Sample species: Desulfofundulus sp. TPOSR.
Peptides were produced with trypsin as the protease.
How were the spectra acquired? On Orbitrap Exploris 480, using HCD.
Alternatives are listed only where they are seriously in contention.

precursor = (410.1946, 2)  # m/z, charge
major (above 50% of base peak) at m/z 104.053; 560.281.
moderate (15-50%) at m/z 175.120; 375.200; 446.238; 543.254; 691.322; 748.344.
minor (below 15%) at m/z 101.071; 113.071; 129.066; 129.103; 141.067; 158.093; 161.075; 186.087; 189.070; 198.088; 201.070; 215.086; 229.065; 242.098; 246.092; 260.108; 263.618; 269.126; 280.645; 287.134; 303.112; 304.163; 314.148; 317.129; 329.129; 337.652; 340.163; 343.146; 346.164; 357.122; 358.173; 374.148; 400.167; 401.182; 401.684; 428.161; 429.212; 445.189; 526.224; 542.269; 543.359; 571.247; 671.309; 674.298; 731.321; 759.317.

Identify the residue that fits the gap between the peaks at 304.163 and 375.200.
The match is alanine (A): gap 71.037, residue mass 71.037.

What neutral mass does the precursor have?
818.375 Da = 2 × (m/z − 1.00728).

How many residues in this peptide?
8 residues in total.

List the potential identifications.
AGMNAAER
Assignment confidence: very strong, 99%
Other possibilities: -

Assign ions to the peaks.
y1 175.120 | y2 304.163 | y3 375.200 | y4 446.238 | y5 560.281 | y5++ 280.645 | y6 691.322 | y6++ 346.164 | y7 748.344 | b2 129.066 | b3 260.108 | b4 374.148 | b5 445.189 | y1-NH3 158.093 | y2-NH3 287.134 | y3-NH3 358.173 | y4-NH3 429.212 | y5-H2O 542.269 | y5-NH3 543.254 | y6-NH3 674.298 | y6-NH3++ 337.652 | y7-NH3 731.321 | b3-H2O 242.098 | b4-NH3 357.122 | b5-NH3 428.161 | a2 101.071 | p-NH3++ 401.684 | int GM-CO 161.075 | int NA 186.087 | int GM 189.070 | int MN 246.092 | int GMN 303.112 | int MNA 317.129 | immonium M 104.053

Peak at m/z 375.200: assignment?
m/z 375.200 is assigned as y3, that is, the last 3 residues (AER), charge 1+.

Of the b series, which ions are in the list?
b2, b3, b4 and b5.